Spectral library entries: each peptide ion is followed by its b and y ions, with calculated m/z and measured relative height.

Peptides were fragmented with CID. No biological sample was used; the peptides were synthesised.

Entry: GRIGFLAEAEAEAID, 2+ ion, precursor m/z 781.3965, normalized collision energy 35
[518.246, 1] (y5)
[531.304, 2] (b5)
[558.296, 3] (b11(2+))
[622.817, 5] (b12(2+))
[644.388, 5] (b6)
[647.288, 2] (y6)
[658.336, 34] (b13(2+))
[714.878, 36] (b14(2+))
[715.425, 20] (b7)
[718.325, 4] (y7)
[752.886, 100] (y14(2+))
[844.468, 3] (b8)
[915.505, 3] (b9)
[918.405, 2] (y9)
[1031.489, 3] (y10)
[1044.547, 4] (b10)
[1115.584, 3] (b11)
[1244.627, 4] (b12)
[1315.664, 7] (b13)

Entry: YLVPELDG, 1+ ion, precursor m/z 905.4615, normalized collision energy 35
[304.150, 2] (y3)
[530.246, 100] (y5)
[602.318, 3] (b5)
[629.314, 10] (y6)
[715.403, 19] (b6)
[830.429, 9] (b7)

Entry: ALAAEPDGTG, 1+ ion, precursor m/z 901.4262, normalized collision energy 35
[446.188, 100] (y5)
[456.245, 9] (b5)
[553.298, 3] (b6)
[575.231, 8] (y6)
[646.268, 13] (y7)
[668.325, 3] (b7)
[717.305, 12] (y8)
[725.346, 9] (b8)
[826.394, 72] (b9)